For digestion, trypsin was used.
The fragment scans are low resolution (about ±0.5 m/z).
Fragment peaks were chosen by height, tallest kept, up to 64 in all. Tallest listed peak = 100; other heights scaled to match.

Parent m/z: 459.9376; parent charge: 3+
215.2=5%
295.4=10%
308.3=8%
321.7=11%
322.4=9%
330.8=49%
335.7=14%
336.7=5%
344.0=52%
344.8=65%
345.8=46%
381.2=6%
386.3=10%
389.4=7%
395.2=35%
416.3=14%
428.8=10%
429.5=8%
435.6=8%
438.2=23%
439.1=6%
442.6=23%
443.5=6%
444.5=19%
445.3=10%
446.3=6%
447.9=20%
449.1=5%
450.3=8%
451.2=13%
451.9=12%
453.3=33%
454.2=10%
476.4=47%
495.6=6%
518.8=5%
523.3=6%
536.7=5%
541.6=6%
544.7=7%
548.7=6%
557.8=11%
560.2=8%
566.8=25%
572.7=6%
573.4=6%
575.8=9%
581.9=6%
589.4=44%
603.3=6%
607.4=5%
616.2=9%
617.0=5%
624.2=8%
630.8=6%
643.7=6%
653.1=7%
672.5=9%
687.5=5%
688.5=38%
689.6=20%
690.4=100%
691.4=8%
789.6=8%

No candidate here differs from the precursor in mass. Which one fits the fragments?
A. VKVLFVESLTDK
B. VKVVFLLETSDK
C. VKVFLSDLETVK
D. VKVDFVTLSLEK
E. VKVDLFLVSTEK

Answer: D

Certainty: 99%
Ion assignments:
mz,ion
389.4,y_3
476.4,y_4
690.4,y_6
575.8,y_10(2+)
688.5,b_6
344.8,b_6(2+)
451.9,b_8(2+)
295.4,b_5(2+) or y_5(2+)
386.3,b_7-H2O(2+) or y_7-H2O(2+)
395.2,b_7(2+) or y_7(2+)
589.4,y_5 or b_5
789.6,y_7 or b_7
689.6,b_6 iso1
691.4,y_6 iso1